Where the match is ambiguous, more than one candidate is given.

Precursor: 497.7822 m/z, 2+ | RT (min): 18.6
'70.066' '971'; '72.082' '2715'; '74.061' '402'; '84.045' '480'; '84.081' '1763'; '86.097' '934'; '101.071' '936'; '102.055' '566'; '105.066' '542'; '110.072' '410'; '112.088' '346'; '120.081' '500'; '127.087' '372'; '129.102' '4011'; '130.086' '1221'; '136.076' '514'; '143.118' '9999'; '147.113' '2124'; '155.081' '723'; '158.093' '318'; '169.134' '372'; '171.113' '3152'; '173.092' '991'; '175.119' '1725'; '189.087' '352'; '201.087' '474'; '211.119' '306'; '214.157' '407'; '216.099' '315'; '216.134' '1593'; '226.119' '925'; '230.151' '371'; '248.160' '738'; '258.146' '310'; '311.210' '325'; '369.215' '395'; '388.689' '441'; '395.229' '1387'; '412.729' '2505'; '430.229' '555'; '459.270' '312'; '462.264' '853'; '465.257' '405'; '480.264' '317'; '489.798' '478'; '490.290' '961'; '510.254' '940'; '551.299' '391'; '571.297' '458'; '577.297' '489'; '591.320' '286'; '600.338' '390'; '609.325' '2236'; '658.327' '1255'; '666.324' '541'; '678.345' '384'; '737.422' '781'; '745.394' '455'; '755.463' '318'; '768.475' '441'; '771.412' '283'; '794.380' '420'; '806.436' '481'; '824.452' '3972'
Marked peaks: [(72.082, "Imm-V"), (74.061, "Imm-T"), (84.081, "Imm-K-NH3"), (120.081, "Imm-F"), (129.102, "y1-H2O"), (130.086, "y1-NH3"), (143.118, "a2"), (147.113, "y1"), (171.113, "b2"), (216.134, "internal-SK"), (230.151, "a3"), (248.160, "y2"), (258.146, "b3"), (369.215, "y6^2+"), (395.229, "y3"), (412.729, "y7^2+"), (430.229, "internal-SKVD"), (462.264, "y8^2+"), (510.254, "y4"), (600.338, "b6"), (609.325, "y5"), (737.422, "y6"), (806.436, "y7-H2O"), (824.452, "y7")]
Best hit: AVSKVDFTK
ID confidence: almost certain, 99%
PTMs: none
Formula: C45H75N11O14
Theoretical neutral mass: 993.5495 Da
Error: +0.4 ppm
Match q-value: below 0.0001
Species: Frankia alni
Order taken from the database: none

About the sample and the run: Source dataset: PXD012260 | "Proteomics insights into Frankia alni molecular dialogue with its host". Sample source (organism): Frankia alni ACN14a. The sample: strain: ACN14a. Cleaved with trypsin. Note that the instrument was Q Exactive.